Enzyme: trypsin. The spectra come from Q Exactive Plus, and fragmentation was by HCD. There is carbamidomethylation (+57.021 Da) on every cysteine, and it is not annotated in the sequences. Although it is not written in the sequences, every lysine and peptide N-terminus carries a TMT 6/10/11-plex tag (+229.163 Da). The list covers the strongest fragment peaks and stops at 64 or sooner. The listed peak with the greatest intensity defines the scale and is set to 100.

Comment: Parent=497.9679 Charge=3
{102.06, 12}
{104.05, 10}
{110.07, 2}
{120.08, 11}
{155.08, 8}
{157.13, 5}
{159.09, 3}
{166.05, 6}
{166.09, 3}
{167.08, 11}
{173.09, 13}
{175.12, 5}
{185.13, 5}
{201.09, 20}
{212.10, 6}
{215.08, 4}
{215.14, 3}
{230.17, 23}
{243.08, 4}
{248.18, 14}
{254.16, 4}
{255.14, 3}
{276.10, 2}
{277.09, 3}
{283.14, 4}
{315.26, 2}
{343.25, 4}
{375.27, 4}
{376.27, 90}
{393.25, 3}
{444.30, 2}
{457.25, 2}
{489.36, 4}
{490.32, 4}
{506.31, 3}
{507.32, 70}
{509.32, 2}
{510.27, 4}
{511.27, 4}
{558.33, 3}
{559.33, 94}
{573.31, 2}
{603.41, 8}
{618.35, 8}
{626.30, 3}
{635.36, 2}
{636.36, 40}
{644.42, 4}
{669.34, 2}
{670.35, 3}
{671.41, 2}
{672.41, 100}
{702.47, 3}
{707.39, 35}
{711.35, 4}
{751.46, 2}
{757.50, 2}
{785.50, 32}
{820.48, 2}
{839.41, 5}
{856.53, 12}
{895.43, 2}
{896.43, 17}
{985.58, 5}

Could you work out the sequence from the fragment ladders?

Charge 3+ and m/z 497.9679 put the neutral mass of the precursor at 1490.882 Da.

y series (read from the C-terminus; start 19.018, water plus a proton):
y1 376.27: +357.25 = K(+229.16)
y2 507.32: +131.05 = M
y3 636.36: +129.04 = E
y4 707.39: +71.03 = A
y5 820.48: +113.09 = L/I
Whole peptide (MH+) minus the last y ion: 671.41 = an unassigned stretch

The b ions, taken from the N-terminus, build up from a proton (1.007):
b1 343.25: +342.24 = L/I with the terminal +229.16
b2 444.30: +101.05 = T
b3 559.33: +115.03 = D
b4 672.41: +113.08 = L/I
b5 785.50: +113.09 = L/I
b6 856.53: +71.03 = A
b7 985.58: +129.05 = E
Between the last b ion and the whole peptide (MH+ - H2O): 488.30 = a gap that fits K(+229.16) + M (order open)

Match: LTDILAEMK, calculated mass 1490.878 Da. Caveat: nothing in these steps tells L from I.

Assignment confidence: 99%
Assignments: 672.41 (b4); 559.33 (b3); 376.27 (y1); 507.32 (y2); 636.36 (y3); 707.39 (y4); 785.50 (b5); 230.17 (cleaved tag); 201.09 (int. AE); 173.09 (int. AE-CO); 102.06 (immonium E); 856.53 (b6); 104.05 (immonium M); 618.35 (y3-H2O); 185.13 (int. LA); 157.13 (int. LA-CO); 985.58 (b7); 343.25 (b1); 254.16 (y2^2+); 644.42 (a4); 757.50 (a5); 820.48 (y5); 315.26 (a1); 444.30 (b2)